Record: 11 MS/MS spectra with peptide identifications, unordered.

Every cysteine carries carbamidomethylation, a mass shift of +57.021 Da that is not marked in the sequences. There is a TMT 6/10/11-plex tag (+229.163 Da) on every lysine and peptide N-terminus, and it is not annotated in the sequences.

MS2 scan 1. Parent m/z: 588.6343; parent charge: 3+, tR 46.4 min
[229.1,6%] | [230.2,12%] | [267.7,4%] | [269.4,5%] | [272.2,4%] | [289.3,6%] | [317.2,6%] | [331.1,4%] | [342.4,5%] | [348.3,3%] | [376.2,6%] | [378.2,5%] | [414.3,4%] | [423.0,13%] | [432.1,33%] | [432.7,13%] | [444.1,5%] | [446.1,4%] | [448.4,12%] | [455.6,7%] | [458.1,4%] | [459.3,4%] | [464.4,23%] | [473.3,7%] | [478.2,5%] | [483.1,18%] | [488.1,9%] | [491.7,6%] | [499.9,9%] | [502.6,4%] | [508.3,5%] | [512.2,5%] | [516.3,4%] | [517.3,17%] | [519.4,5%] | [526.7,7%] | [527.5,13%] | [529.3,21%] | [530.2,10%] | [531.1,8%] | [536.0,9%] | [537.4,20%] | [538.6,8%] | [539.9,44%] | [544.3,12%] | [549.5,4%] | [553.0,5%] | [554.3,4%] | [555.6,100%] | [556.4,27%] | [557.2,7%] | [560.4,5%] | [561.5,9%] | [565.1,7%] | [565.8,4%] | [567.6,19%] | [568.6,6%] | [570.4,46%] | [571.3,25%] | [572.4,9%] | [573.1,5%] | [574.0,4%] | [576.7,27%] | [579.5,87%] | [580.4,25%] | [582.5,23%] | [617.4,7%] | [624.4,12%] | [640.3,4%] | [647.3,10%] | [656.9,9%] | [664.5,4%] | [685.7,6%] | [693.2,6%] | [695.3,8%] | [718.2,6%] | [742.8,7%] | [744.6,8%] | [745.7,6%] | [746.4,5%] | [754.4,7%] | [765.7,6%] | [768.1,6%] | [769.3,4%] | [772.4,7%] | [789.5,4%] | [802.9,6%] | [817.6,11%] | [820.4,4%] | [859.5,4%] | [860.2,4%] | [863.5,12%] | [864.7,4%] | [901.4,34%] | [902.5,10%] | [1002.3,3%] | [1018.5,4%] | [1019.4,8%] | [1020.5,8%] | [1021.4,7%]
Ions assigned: 537.4 y4+ | 863.5 y8+ | 432.1 y8++ | 539.9 y10++ | 517.3 b3+ | 772.4 b6+ | 901.4 b7+ | 499.9 b8++ | 570.4 b4-H2O+ | 624.4 y5+ or y12++ | 538.6 y4+ iso1 | 864.7 y8+ iso1 | 902.5 b7+ iso1
Rank 1: TADAPSEPAASPHQR
Certainty: probable
Mods: only the fixed ones
Taxon: Homo sapiens
Residues whose order the peaks leave open: T1-D3, A4-P5, A9-S11, P12-R15

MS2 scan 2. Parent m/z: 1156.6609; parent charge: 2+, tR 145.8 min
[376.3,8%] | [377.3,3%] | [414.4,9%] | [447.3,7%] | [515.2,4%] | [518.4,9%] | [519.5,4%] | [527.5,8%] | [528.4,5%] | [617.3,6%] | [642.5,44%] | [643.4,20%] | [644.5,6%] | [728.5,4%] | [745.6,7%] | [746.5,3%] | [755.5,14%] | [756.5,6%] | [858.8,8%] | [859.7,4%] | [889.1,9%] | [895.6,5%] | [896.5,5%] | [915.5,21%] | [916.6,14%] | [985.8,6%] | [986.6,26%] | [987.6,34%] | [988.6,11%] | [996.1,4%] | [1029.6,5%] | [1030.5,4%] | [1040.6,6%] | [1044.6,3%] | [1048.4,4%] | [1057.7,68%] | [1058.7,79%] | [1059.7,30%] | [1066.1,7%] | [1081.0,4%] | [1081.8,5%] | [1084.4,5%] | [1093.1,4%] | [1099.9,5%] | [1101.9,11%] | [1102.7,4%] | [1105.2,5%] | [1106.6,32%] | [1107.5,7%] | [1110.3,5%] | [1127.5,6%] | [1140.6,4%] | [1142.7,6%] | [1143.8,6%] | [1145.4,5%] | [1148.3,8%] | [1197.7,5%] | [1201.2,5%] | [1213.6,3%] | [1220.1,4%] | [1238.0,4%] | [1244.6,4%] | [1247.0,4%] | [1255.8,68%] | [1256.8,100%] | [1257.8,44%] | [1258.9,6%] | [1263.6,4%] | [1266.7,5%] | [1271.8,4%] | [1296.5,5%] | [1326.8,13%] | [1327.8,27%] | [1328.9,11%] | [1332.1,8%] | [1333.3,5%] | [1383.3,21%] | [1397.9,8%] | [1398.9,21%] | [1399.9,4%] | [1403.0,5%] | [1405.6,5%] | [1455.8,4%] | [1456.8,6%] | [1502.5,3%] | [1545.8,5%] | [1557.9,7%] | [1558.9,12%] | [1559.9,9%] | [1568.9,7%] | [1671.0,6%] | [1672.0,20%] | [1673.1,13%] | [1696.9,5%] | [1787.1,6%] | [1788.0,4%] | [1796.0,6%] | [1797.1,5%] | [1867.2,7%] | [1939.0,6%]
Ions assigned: 376.3 y1+ | 447.3 y2+ | 518.4 y3+ | 617.3 y4+ | 745.6 y5+ | 1044.6 y7+ | 1255.8 y10+ | 1326.8 y11+ | 1397.9 y12+ | 1557.9 y13+ | 1671.0 y14+ | 414.4 b2+ | 527.5 b3+ | 642.5 b4+ | 755.5 b5+ | 915.5 b6+ | 986.6 b7+ | 1057.7 b8+ | 728.5 y5-NH3+ | 1029.6 a8+ | 519.5 y3+ iso1 | 643.4 b4+ iso1 | 746.5 y5+ iso1 | 756.5 b5+ iso1 | 916.6 b6+ iso1
Rank 1: ALLDLCAAPGGWLQVAAK
Certainty: confident
Mods: only the fixed ones
Taxon: Homo sapiens
Residues whose order the peaks leave open: A1-L2, P9-G11, W12-L13

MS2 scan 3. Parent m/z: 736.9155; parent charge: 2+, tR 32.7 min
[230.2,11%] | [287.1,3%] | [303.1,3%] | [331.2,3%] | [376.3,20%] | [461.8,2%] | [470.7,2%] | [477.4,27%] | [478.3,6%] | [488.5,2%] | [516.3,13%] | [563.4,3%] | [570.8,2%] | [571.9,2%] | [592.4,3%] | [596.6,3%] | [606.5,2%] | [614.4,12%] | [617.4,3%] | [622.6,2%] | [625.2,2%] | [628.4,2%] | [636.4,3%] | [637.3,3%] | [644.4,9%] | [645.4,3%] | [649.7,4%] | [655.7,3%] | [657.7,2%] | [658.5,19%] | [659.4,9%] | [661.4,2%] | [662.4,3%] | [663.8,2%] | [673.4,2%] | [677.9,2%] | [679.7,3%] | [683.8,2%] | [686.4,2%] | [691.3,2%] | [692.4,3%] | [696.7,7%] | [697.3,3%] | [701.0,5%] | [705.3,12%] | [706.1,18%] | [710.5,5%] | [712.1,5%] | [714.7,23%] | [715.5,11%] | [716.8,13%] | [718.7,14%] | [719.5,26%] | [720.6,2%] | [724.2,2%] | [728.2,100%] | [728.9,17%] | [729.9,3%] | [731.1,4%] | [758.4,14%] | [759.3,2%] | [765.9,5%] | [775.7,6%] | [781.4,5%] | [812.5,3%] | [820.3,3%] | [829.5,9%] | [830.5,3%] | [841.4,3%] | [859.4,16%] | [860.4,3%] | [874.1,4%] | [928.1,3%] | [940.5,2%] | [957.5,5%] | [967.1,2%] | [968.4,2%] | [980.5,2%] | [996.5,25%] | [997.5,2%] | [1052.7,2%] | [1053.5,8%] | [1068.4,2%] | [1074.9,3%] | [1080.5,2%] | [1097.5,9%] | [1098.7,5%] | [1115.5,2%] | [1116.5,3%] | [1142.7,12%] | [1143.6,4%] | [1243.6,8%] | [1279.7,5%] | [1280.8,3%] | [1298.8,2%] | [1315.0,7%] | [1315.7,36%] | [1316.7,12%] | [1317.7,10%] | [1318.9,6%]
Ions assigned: 376.3 y1+ | 477.4 y2+ | 614.4 y3+ | 829.5 y5+ | 957.5 y6+ | 1142.7 y8+ | 331.2 b1+ | 516.3 b3+ | 644.4 b4+ | 758.4 b5+ | 859.4 b6+ | 996.5 b7+ | 1097.5 b8+ | 812.5 y5-NH3+ | 940.5 y6-NH3+ | 841.4 b6-H2O+ | 1080.5 b8-NH3+ | 728.2 parent-H2O++ | 478.3 y2+ iso1 | 645.4 b4+ iso1 | 759.3 b5+ iso1 | 830.5 y5+ iso1 | 860.4 b6+ iso1 | 997.5 b7+ iso1 | 1098.7 b8+ iso1 | 1143.6 y8+ iso1
Rank 1: TGQQNTHTK
Certainty: confident
Mods: only the fixed ones
Taxon: Homo sapiens
Residues whose order the peaks leave open: G2-Q3

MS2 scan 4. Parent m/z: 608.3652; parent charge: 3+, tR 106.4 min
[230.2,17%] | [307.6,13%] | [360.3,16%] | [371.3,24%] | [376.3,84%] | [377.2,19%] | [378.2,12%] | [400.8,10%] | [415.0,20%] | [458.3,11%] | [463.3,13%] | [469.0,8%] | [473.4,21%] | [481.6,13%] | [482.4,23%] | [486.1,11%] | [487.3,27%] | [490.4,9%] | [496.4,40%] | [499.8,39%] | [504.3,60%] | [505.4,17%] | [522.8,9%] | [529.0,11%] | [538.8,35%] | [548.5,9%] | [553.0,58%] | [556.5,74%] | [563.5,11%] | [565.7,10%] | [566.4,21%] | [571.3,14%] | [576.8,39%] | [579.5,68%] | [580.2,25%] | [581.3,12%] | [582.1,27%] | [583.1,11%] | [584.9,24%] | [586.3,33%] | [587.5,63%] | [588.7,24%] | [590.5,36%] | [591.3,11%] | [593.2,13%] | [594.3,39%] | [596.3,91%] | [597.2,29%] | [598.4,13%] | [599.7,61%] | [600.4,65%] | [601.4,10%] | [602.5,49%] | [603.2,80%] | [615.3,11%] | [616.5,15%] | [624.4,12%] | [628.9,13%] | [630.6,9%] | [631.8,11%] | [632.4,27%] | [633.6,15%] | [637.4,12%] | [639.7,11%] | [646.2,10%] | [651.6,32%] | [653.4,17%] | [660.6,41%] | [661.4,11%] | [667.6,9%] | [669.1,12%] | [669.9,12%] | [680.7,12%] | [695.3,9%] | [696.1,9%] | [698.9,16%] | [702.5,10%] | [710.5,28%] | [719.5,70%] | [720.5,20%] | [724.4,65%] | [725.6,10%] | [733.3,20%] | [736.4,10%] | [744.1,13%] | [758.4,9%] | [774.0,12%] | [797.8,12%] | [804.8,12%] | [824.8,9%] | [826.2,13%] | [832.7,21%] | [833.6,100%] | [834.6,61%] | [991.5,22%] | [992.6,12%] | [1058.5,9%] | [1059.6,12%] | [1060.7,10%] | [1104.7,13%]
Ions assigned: 376.3 y1+ | 504.3 y2+ | 632.4 y3+ | 719.5 y4+ | 415.0 b5++ | 991.5 b6+ | 496.4 b6++ | 1104.7 b7+ | 553.0 b7++ | 596.3 b8++ | 660.6 b9++ | 724.4 b10++ | 487.3 y2-NH3+ or b6-H2O++ | 602.5 parent-H2O+++ | 377.2 y1+ iso1 | 505.4 y2+ iso1 | 720.5 y4+ iso1 | 992.6 b6+ iso1
Rank 1: LRLESYISQQK
Certainty: confident
Mods: only the fixed ones
Taxon: Homo sapiens
Residues whose order the peaks leave open: L1-S5

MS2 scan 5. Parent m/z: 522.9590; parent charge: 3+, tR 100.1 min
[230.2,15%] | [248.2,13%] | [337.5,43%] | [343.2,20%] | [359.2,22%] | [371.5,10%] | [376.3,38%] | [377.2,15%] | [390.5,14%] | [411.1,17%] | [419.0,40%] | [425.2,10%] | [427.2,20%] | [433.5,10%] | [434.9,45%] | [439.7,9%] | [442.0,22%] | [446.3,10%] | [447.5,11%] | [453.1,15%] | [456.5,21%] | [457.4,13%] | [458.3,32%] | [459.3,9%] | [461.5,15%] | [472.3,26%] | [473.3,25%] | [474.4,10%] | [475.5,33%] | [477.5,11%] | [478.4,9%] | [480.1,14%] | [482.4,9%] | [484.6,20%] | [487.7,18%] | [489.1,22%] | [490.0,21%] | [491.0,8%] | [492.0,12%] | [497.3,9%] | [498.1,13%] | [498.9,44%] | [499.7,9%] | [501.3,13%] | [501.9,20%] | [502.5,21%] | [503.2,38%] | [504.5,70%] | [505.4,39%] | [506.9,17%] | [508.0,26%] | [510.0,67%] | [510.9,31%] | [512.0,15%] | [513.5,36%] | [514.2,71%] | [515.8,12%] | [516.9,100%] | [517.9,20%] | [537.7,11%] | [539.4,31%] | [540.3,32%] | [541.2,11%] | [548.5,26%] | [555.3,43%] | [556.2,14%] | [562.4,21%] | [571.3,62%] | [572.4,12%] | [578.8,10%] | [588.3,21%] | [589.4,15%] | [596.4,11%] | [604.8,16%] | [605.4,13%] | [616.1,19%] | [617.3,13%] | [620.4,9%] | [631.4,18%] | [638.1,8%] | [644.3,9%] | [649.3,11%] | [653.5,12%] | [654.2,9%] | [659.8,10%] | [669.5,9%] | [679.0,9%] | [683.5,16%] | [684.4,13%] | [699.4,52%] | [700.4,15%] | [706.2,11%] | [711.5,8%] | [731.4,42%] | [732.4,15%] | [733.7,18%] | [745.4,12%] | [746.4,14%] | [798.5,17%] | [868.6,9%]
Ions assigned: 359.2 y3+ | 472.3 y4+ | 731.4 y6+ | 434.9 y7++ | 555.3 y9++ | 343.2 b1+ | 458.3 b2+ | 699.4 b4+ | 419.0 b5++ | 548.5 b7++ | 604.8 b8++ | 653.5 b9++ | 498.9 y8++ or b6++ | 571.3 y5+ or b3+ | 516.9 parent-H2O+++ | 459.3 b2+ iso1 | 700.4 b4+ iso1 | 732.4 y6+ iso1
Rank 1: LDLQHCVLPSR
Certainty: confident
Mods: only the fixed ones
Taxon: Homo sapiens
Residues whose order the peaks leave open: L3-Q4, C6-V7, S10-R11

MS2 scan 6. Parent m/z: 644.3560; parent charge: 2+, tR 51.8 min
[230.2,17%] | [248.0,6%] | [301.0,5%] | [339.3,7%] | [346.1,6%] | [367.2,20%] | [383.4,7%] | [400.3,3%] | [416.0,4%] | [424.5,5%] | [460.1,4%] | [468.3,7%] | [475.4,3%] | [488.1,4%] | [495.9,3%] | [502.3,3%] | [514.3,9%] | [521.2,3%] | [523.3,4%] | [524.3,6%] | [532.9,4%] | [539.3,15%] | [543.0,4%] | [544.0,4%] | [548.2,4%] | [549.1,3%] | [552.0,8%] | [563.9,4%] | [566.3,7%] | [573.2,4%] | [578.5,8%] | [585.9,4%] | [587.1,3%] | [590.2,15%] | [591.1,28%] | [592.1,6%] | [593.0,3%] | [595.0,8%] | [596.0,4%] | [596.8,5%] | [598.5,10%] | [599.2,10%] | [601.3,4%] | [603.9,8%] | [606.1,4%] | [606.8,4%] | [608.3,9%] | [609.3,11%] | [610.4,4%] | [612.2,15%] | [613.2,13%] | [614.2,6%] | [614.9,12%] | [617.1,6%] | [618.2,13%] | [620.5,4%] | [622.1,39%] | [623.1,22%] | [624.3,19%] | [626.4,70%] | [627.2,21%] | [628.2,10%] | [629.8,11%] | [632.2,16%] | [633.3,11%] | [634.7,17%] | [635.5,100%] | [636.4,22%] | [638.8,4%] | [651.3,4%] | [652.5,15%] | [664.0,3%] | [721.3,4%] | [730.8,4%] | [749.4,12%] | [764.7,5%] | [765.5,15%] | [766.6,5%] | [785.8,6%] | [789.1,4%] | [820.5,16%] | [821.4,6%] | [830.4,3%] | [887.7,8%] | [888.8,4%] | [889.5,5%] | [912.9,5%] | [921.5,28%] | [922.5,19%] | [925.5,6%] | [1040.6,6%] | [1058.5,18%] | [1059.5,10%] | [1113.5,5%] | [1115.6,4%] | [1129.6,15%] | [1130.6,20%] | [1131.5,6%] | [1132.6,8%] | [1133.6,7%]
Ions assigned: 523.3 y4+ | 636.4 y5+ | 749.4 y6+ | 820.5 y7+ | 921.5 y8+ | 367.2 b1+ | 468.3 b2+ | 539.3 b3+ | 652.5 b4+ | 765.5 b5+ | 925.5 b6+ | 339.3 a1+ | 635.5 parent-H2O++ | 766.6 b5+ iso1 | 821.4 y7+ iso1 | 922.5 y8+ iso1
Rank 1: HTAIICTSR
Certainty: confident
Mods: only the fixed ones
Taxon: Homo sapiens
Residues whose order the peaks leave open: T7-R9

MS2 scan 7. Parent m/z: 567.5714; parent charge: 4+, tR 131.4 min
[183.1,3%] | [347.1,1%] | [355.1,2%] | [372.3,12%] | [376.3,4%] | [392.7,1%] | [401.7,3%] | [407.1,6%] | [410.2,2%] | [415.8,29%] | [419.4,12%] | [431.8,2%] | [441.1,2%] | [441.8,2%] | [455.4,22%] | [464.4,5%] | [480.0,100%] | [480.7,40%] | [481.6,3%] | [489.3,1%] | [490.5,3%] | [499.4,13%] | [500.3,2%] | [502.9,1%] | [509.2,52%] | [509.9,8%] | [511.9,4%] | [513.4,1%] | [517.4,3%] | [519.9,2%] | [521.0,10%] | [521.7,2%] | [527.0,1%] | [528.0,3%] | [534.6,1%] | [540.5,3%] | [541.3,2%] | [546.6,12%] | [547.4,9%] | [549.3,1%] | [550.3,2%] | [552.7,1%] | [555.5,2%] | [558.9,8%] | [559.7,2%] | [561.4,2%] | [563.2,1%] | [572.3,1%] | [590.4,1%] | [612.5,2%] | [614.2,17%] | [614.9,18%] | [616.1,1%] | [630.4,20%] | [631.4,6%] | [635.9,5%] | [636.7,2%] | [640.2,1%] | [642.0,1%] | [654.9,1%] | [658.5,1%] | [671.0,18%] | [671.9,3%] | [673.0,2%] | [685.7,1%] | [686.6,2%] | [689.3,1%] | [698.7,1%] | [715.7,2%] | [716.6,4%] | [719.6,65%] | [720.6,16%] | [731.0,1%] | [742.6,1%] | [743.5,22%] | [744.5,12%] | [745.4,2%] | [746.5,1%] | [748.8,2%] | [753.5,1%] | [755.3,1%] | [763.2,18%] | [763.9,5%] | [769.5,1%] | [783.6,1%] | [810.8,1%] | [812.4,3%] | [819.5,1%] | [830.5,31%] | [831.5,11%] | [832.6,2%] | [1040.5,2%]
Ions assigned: 376.3 y1+ | 419.4 y6++ | 499.4 y7++ | 614.2 y9++ | 671.0 y10++ | 719.6 y11++ | 480.0 y11+++ | 763.2 y12++ | 509.2 y12+++ | 517.4 b3+ | 630.4 b4+ | 743.5 b5+ | 372.3 b5++ | 830.5 b6+ | 415.8 b6++ | 521.0 b8++ | 635.9 b10++ | 812.4 b6-H2O+ | 511.9 b8-H2O++ | 561.4 b9-H2O++ | 546.6 y3+ or y13+++ | 631.4 b4+ iso1 | 831.5 b6+ iso1
Rank 1: GETLLSPLVMCGPHGLK
Certainty: confident
Mods: only the fixed ones
Taxon: Homo sapiens
Residues whose order the peaks leave open: G1-T3, V9-M10, G12-L16

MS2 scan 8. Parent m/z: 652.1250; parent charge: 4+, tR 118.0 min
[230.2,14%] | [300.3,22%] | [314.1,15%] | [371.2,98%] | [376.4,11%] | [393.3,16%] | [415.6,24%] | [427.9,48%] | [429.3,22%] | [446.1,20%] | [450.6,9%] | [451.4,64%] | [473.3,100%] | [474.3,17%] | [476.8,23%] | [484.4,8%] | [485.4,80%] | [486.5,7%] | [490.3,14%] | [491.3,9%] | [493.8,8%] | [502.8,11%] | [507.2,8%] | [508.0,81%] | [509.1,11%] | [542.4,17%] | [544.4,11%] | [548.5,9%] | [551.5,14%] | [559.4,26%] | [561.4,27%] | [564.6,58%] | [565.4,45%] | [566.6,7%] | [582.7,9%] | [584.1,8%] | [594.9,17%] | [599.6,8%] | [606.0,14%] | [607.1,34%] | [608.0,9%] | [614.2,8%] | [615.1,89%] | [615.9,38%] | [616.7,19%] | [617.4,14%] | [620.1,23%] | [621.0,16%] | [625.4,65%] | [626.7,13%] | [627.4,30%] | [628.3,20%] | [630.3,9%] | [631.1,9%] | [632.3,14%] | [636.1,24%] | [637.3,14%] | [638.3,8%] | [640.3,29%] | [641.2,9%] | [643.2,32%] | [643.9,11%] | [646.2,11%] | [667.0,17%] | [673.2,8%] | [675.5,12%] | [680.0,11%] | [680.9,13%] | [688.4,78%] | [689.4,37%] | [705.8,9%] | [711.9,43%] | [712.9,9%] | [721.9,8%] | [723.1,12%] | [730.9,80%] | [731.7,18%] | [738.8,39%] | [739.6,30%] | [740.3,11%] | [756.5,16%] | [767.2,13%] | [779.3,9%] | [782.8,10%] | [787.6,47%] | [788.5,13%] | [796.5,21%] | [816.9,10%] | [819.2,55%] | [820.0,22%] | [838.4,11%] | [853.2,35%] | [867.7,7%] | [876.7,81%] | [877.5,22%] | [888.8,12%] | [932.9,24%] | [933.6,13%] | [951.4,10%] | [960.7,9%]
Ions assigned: 376.4 y1+ | 473.3 y2+ | 451.4 y4++ | 508.0 y5++ | 564.6 y6++ | 688.4 y8++ | 819.2 y10++ | 876.7 y11++ | 393.3 b1+ | 490.3 b2+ | 627.4 b3+ | 371.2 b4++ | 427.9 b5++ | 485.4 b6++ | 796.5 b11++ | 853.2 b12++ | 711.9 b14+++ | 867.7 y11-H2O++ | 599.6 a3+ | 738.8 y9++ or y15+++ | 474.3 y2+ iso1
Rank 1: YPHNLDCTFTILAKPK
Certainty: confident
Mods: only the fixed ones
Taxon: Homo sapiens
Residues whose order the peaks leave open: C7-T8, F9-T10, A13-K14

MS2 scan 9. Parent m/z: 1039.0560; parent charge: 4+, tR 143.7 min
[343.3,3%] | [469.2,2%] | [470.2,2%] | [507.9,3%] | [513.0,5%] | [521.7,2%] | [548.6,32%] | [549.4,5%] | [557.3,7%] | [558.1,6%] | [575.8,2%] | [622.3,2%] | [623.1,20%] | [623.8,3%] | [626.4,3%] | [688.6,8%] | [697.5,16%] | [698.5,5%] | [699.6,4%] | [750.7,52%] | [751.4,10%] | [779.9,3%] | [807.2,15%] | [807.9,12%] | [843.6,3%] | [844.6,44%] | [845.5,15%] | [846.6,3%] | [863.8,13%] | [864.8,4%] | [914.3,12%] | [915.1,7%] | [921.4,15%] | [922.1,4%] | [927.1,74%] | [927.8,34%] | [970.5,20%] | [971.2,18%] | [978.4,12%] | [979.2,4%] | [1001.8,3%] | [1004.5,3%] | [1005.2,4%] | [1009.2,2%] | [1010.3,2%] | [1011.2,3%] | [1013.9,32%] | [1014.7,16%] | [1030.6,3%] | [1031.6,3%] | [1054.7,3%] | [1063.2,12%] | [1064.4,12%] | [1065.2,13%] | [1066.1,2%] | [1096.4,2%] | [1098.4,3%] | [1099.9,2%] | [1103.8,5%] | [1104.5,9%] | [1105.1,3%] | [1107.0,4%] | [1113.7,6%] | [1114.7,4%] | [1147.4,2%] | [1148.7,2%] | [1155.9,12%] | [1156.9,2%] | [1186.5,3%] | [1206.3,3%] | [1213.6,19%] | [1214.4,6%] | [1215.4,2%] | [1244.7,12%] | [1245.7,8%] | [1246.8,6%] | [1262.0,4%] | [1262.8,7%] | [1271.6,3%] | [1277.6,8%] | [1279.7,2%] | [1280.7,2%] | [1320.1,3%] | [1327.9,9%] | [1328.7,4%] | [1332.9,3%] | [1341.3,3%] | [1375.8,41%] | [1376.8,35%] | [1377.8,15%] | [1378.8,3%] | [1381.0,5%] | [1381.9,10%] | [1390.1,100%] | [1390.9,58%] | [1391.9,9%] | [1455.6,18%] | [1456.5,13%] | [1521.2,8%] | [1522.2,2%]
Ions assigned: 1031.6 y8+ | 750.7 y12++ | 807.2 y13++ | 863.8 y14++ | 914.3 y15++ | 978.4 y16++ | 1013.9 y17++ | 1063.2 y18++ | 1155.9 y20++ | 1213.6 y21++ | 1277.6 y22++ | 1341.3 y23++ | 1390.1 y24++ | 927.1 y24+++ | 1455.6 y25++ | 343.3 b1+ | 626.4 b4+ | 697.5 b5+ | 844.6 b6+ | 1113.7 b9+ | 1244.7 b10+ | 623.1 b10++ | 1375.8 b11+ | 1327.9 b23++ | 698.5 b5+ iso1 | 845.5 b6+ iso1 | 1114.7 b9+ iso1 | 1245.7 b10+ iso1 | 1376.8 b11+ iso1
Rank 1: LPSVAFPTAMMPQQDGQVAQTILPAYHPFPASVGK
Certainty: confident
Mods: only the fixed ones
Taxon: Homo sapiens
Residues whose order the peaks leave open: P2-V4, P7-A9, G16-Q17, P24-H27, P28-K35

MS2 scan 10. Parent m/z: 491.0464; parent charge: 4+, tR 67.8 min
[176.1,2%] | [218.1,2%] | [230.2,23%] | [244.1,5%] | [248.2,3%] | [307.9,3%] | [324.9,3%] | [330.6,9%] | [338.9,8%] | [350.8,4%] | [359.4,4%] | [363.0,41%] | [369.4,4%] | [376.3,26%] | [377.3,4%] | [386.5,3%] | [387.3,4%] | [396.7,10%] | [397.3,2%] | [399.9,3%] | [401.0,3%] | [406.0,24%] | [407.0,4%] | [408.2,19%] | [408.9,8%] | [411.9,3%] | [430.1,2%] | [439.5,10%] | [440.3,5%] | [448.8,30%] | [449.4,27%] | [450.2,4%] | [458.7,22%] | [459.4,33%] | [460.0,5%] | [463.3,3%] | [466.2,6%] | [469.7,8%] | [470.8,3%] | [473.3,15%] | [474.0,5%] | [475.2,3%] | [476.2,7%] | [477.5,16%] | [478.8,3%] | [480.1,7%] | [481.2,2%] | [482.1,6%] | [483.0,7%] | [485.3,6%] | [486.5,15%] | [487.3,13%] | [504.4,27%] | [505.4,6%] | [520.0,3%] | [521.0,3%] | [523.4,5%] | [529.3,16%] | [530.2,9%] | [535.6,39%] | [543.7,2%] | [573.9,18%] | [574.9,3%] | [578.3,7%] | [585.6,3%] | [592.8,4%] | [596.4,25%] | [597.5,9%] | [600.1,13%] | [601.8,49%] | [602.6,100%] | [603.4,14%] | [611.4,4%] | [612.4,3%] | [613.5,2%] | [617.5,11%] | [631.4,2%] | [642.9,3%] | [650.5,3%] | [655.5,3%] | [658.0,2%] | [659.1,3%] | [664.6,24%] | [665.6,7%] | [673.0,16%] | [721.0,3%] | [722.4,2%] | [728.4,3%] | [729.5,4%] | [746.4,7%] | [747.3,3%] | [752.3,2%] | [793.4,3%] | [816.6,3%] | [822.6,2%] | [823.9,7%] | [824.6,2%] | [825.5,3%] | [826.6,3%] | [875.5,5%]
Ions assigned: 376.3 y1+ | 504.4 y2+ | 617.5 y3+ | 746.4 y4+ | 875.5 y5+ | 573.9 y7++ | 408.2 b3++ | 363.0 b5+++ | 673.0 b7++ | 377.3 y1+ iso1 | 505.4 y2+ iso1 | 747.3 y4+ iso1
Rank 1: IKDRDEEIQK
Certainty: confident
Mods: only the fixed ones
Taxon: Homo sapiens
Residues whose order the peaks leave open: I1-D3, R4-D5

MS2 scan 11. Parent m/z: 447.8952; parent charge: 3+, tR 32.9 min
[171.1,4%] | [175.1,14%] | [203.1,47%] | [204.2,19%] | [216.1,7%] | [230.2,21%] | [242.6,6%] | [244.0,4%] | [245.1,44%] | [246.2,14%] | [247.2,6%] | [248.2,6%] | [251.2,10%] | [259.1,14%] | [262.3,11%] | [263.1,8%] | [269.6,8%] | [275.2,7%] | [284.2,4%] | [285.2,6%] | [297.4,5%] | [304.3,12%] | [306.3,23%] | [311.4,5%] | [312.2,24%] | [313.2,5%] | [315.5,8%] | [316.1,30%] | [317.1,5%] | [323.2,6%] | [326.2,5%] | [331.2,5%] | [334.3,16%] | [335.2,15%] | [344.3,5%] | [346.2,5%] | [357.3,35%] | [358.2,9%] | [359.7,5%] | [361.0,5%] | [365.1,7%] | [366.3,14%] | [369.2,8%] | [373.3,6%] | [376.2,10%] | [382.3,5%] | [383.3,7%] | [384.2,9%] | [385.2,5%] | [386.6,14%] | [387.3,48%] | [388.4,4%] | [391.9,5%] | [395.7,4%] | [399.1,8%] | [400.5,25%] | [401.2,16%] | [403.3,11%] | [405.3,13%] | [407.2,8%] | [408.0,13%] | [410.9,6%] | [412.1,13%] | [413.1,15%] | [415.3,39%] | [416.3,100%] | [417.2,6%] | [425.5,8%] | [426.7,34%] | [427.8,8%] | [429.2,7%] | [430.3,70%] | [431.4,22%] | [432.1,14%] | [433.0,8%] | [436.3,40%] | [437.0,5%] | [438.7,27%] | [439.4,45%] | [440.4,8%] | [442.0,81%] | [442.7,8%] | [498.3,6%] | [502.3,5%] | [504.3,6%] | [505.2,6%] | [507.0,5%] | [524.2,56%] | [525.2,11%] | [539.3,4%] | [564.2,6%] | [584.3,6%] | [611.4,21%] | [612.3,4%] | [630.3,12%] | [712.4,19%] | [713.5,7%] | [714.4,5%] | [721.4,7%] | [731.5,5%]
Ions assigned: 175.1 y1+ | 312.2 y2+ | 524.2 y4+ | 611.4 y5+ | 306.3 y5++ | 712.4 y6+ | 415.3 b2+ | 502.3 b3+ | 630.3 b4+ | 731.5 b5+ | 366.3 b5++ | 259.1 a1+ | 387.3 a2+ | 442.0 parent-H2O+++ | 525.2 y4+ iso1 | 713.5 y6+ iso1
Rank 1: GQSQTSPDHR
Certainty: confident
Mods: only the fixed ones
Taxon: Homo sapiens
Residues whose order the peaks leave open: G1-Q2, P7-D8

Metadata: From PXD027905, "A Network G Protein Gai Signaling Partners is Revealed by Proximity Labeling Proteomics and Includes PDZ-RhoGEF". The sample originates from Homo sapiens. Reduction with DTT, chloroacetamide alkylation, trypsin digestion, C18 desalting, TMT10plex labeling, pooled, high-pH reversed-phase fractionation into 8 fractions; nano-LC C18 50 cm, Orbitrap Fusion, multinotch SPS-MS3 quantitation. The digesting enzyme was trypsin. Tandem mass spectra were obtained on Orbitrap Fusion by means of CID fragmentation. Fragment m/z values are accurate only to about 0.5.